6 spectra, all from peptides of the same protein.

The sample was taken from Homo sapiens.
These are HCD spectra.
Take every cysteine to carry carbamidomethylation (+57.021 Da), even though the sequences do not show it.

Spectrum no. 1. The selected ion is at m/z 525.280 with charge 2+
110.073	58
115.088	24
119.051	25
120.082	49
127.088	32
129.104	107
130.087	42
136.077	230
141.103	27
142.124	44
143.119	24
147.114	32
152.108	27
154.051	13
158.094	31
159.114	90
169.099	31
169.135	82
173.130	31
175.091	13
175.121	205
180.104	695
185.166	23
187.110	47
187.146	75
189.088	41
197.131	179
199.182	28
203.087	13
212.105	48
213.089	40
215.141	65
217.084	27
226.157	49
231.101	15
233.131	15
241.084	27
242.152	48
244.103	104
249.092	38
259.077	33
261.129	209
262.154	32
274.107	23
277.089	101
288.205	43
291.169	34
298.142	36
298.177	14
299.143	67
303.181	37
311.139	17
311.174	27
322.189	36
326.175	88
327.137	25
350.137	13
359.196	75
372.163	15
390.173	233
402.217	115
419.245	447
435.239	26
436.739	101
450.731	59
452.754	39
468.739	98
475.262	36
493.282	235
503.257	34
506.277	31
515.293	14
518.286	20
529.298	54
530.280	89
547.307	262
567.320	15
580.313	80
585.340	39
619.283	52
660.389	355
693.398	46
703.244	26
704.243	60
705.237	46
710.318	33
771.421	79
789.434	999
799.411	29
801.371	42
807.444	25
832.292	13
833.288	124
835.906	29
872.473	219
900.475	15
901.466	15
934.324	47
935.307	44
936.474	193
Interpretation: IM(ox)EIQPFR (prob. 0.99)
Identified fragments: y1 at 175.121 | y2 at 322.189 | y3 at 419.245 | y4 at 547.307 | y5 at 660.389 | y6 at 789.434 | y7 at 936.474 | y7(2+) at 468.739 | b2 at 261.129 | b3 at 390.173 | b4 at 503.257 | y1-NH3 at 158.094 | y3-NH3 at 402.217 | y4-H2O at 529.298 | y4-NH3 at 530.280 | y6-H2O at 771.421 | y7-CH4SO at 872.473 | y7-CH4SO(2+) at 436.739 | b2-CH4SO at 197.131 | b3-CH4SO at 326.175 | b3-H2O at 372.163 | b5-CH4SO at 567.320 | a2 at 233.131 | a4 at 475.262 | prec-CH4SO(2+) at 493.282 | int(IQ) at 242.152 | int(M(ox)E-CO) at 249.092 | int(M(ox)E-H2O) at 259.077 | int(M(ox)E) at 277.089 | F immonium at 120.082

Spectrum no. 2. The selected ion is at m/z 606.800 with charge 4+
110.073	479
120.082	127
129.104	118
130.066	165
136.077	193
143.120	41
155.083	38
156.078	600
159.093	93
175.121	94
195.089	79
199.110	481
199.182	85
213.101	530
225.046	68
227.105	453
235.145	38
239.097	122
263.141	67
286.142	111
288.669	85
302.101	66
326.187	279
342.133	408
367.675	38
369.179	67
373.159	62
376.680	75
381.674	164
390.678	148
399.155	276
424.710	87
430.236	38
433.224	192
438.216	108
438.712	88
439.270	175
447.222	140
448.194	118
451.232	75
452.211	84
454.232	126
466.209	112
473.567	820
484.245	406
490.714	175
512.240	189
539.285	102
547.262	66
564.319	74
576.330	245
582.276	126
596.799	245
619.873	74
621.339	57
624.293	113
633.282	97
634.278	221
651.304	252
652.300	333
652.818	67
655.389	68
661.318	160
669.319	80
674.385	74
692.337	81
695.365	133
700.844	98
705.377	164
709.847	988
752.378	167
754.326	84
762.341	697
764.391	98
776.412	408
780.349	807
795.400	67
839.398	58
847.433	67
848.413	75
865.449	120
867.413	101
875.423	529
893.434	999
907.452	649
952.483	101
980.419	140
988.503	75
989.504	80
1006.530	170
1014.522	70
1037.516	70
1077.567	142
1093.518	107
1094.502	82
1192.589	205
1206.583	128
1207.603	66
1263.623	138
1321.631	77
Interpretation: EAQHWQLLPEDGIMAEHLLGH (prob. 0.99)
Identified fragments: y1 at 156.078 | y2 at 213.101 | y3 at 326.187 | y4 at 439.270 | y5 at 576.330 | y5(2+) at 288.669 | y6 at 705.377 | y7 at 776.412 | y8 at 907.452 | y8(2+) at 454.232 | y10 at 1077.567 | y10(2+) at 539.285 | y11 at 1192.589 | y11(2+) at 596.799 | y12 at 1321.631 | y12(2+) at 661.318 | y13(2+) at 709.847 | y13(3+) at 473.567 | b4 at 466.209 | b6 at 780.349 | b6(2+) at 390.678 | b7 at 893.434 | b7(2+) at 447.222 | y2-H2O at 195.089 | y13-H2O(2+) at 700.844 | b4-H2O at 448.194 | b5-H2O at 634.278 | b6-H2O at 762.341 | b6-H2O(2+) at 381.674 | b7-H2O at 875.423 | b7-H2O(2+) at 438.216 | b7-NH3(2+) at 438.712 | b8-H2O at 988.503 | int(PE-CO) at 199.110 | int(PE) at 227.105 | int(DGI) at 286.142 | int(EDG) at 302.101 | int(PED) at 342.133 | int(PEDG) at 399.155 | int(AEHL) at 451.232 | int(QHW) at 452.211 | int(PEDGI) at 512.240 | H immonium at 110.073 | W immonium at 159.093 | b8-H2O iso1 at 989.504

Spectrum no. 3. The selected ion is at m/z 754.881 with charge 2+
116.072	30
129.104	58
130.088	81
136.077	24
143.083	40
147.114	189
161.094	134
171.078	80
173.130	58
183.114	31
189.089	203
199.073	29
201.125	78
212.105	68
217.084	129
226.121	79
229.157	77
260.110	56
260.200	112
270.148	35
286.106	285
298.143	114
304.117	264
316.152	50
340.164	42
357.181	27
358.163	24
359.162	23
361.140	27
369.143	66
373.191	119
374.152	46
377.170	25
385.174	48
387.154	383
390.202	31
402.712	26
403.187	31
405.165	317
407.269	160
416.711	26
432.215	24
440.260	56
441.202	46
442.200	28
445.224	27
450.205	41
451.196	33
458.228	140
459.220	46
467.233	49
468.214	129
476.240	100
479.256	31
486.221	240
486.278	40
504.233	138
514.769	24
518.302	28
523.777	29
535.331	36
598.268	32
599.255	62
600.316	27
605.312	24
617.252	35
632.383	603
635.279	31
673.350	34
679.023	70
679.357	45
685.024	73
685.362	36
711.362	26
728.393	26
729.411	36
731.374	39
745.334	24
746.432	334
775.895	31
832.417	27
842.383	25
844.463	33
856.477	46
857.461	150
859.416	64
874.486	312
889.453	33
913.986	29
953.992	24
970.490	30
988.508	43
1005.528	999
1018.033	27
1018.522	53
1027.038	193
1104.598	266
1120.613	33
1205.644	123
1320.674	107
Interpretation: TSDTVMQNPQFIK (prob. 0.99)
Identified fragments: y1 at 147.114 | y2 at 260.200 | y3 at 407.269 | y4 at 535.331 | y5 at 632.383 | y6 at 746.432 | y7 at 874.486 | y8 at 1005.528 | y9 at 1104.598 | y10 at 1205.644 | y11 at 1320.674 | b2 at 189.089 | b3 at 304.117 | b4 at 405.165 | b5 at 504.233 | b6 at 635.279 | y1-H2O at 129.104 | y1-NH3 at 130.088 | y4-NH3 at 518.302 | y7-NH3 at 857.461 | y8-NH3 at 988.508 | b2-H2O at 171.078 | b3-H2O at 286.106 | b4-H2O at 387.154 | b5-H2O at 486.221 | a2 at 161.094 | a4 at 377.170 | a5 at 476.240 | int(TV-CO) at 173.130 | int(TV-H2O) at 183.114 | int(DT-H2O) at 199.073 | int(TV) at 201.125 | int(NP) at 212.105 | int(DT) at 217.084 | int(PQ) at 226.121 | int(MQ) at 260.110 | int(DTV-H2O) at 298.143 | int(DTV) at 316.152 | int(QNP) at 340.164 | int(PQF) at 373.191 | int(MQN) at 374.152 | int(SDTV) at 403.187 | int(PQFI) at 486.278

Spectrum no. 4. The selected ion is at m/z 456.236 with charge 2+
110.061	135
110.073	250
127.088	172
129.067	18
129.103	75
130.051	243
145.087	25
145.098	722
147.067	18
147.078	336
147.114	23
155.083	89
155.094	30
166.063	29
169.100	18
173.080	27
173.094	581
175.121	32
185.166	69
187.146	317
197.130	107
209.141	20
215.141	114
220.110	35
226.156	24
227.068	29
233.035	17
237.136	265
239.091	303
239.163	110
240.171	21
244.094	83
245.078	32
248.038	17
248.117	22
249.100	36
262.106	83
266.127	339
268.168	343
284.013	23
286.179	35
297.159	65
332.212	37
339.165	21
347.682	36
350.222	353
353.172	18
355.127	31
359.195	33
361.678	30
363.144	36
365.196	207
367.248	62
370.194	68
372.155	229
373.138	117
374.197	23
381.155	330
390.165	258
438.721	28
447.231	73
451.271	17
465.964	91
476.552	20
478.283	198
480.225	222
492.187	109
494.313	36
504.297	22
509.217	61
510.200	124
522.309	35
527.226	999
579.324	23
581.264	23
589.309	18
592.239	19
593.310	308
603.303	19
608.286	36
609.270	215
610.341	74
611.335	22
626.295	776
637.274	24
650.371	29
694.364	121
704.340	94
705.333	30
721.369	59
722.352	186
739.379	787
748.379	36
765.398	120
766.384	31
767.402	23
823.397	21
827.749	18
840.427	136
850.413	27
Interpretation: ATIVHQDQ (prob. 0.99)
Identified fragments: y1 at 147.078 | y2 at 262.106 | y3 at 390.165 | y4 at 527.226 | y5 at 626.295 | y6 at 739.379 | y6(2+) at 370.194 | y7 at 840.427 | b2 at 173.094 | b3 at 286.179 | b5 at 522.309 | b6 at 650.371 | b7 at 765.398 | y1-H2O at 129.067 | y1-NH3 at 130.051 | y2-H2O at 244.094 | y2-NH3 at 245.078 | y3-H2O at 372.155 | y3-NH3 at 373.138 | y4-H2O at 509.217 | y4-NH3 at 510.200 | y5-H2O at 608.286 | y5-NH3 at 609.270 | y6-H2O at 721.369 | y6-NH3 at 722.352 | y6-NH3(2+) at 361.678 | y7-NH3 at 823.397 | b2-H2O at 155.083 | b3-H2O at 268.168 | b5-H2O at 504.297 | b7-H2O(2+) at 374.197 | a2 at 145.098 | a5 at 494.313 | prec-H2O(2+) at 447.231 | int(TI-CO) at 187.146 | int(TI-H2O) at 197.130 | int(VH-CO) at 209.141 | int(TI) at 215.141 | int(VH) at 237.136 | int(HQ) at 266.127 | int(IVH) at 350.222 | int(VHQ) at 365.196 | int(HQD) at 381.155 | int(TIVH) at 451.271 | int(IVHQ) at 478.283 | int(VHQD) at 480.225 | H immonium at 110.073

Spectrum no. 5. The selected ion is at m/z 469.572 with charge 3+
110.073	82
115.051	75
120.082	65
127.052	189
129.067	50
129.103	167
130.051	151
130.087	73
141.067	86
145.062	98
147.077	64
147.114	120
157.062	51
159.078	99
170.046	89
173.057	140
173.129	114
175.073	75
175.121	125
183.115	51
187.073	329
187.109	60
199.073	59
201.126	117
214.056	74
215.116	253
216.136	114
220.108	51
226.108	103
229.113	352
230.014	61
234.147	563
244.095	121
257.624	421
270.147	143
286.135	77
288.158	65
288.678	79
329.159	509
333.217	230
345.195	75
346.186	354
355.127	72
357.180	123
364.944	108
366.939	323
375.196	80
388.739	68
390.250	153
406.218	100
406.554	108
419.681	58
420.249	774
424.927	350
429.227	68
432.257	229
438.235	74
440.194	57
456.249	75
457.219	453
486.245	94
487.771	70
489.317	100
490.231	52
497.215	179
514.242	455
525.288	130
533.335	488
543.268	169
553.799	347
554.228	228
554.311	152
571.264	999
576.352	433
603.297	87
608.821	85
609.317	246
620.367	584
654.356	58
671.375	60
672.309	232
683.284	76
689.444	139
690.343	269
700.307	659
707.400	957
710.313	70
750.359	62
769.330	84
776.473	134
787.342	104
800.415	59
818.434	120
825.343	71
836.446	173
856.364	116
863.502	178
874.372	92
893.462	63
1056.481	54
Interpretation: RGDQGGESSLSVSK (prob. 0.99)
Identified fragments: y1 at 147.114 | y2 at 234.147 | y3 at 333.217 | y4 at 420.249 | y5 at 533.335 | y6 at 620.367 | y7 at 707.400 | y8 at 836.446 | y9 at 893.462 | b3 at 329.159 | b4 at 457.219 | b4(2+) at 229.113 | b5 at 514.242 | b5(2+) at 257.624 | b6 at 571.264 | b6(2+) at 286.135 | b7 at 700.307 | b8 at 787.342 | b9 at 874.372 | y1-H2O at 129.103 | y1-NH3 at 130.087 | y2-H2O at 216.136 | y7-H2O(2+) at 345.195 | y8-H2O at 818.434 | y9-H2O(2+) at 438.235 | b4-NH3 at 440.194 | b4-H2O(2+) at 220.108 | b5-NH3 at 497.215 | b7-NH3 at 683.284 | b8-H2O at 769.330 | b9-H2O at 856.364 | b11-H2O at 1056.481 | a4 at 429.227 | a5 at 486.245 | a6 at 543.268 | a7 at 672.309 | int(GG) at 115.051 | int(GD-CO) at 145.062 | int(SS-CO) at 147.077 | int(SS-H2O) at 157.062 | int(GE-CO) at 159.078 | int(GD) at 173.057 | int(SL-CO) at 173.129 | int(SS) at 175.073 | int(SL-H2O) at 183.115 | int(GE) at 187.073 | int(SV) at 187.109 | int(SL) at 201.126 | int(DQ) at 244.095 | int(SSL-H2O) at 270.147 | int(SSL) at 288.158

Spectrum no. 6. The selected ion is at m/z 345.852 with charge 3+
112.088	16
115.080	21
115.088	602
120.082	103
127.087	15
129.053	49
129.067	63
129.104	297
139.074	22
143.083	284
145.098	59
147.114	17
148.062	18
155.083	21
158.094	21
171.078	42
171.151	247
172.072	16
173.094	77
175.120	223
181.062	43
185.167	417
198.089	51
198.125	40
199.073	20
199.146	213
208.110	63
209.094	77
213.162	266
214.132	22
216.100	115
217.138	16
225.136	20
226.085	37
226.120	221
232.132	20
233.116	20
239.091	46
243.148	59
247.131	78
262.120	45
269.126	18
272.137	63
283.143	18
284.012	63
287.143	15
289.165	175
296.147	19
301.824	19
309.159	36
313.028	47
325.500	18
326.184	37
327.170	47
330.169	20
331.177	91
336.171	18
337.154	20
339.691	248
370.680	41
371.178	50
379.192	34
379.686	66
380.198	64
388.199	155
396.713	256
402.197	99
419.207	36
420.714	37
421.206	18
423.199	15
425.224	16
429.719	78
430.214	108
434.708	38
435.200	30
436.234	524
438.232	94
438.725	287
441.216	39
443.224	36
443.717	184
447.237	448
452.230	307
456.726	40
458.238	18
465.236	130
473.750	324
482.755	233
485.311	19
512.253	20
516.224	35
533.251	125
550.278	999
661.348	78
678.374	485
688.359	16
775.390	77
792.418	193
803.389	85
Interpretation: AATNKNFNR (prob. 0.99)
Identified fragments: y1 at 175.120 | y2 at 289.165 | y3 at 436.234 | y4 at 550.278 | y5 at 678.374 | y5(2+) at 339.691 | y6 at 792.418 | y6(2+) at 396.713 | y7(2+) at 447.237 | y8(2+) at 482.755 | b2 at 143.083 | y1-NH3 at 158.094 | y2-NH3 at 272.137 | y3-NH3 at 419.207 | y4-NH3 at 533.251 | y5-NH3 at 661.348 | y5-NH3(2+) at 331.177 | y6-NH3 at 775.390 | y6-NH3(2+) at 388.199 | y7-H2O(2+) at 438.232 | y7-NH3(2+) at 438.725 | y8-H2O(2+) at 473.750 | b3-H2O at 226.120 | a2 at 115.088 | int(AT-CO) at 145.098 | int(AT-H2O) at 155.083 | int(AT) at 173.094 | int(TN-H2O) at 198.089 | int(TN) at 216.100 | int(NK) at 243.148 | int(NF) at 262.120 | int(TNKN) at 458.238 | R-NH3 immonium at 112.088 | F immonium at 120.082

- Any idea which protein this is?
  Semaphorin-7A (SEMA7A, O75326).

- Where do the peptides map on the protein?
  TSDTVMQNPQFIK (214-226), ATIVHQDQ (227-234), RGDQGGESSLSVSK (267-280), AATNKNFNR (294-302), IMEIQPFR (453-460), EAQHWQLLPEDGIMAEHLLGH (623-643).

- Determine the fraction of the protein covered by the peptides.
  A total of 73 of 666 residues (11%).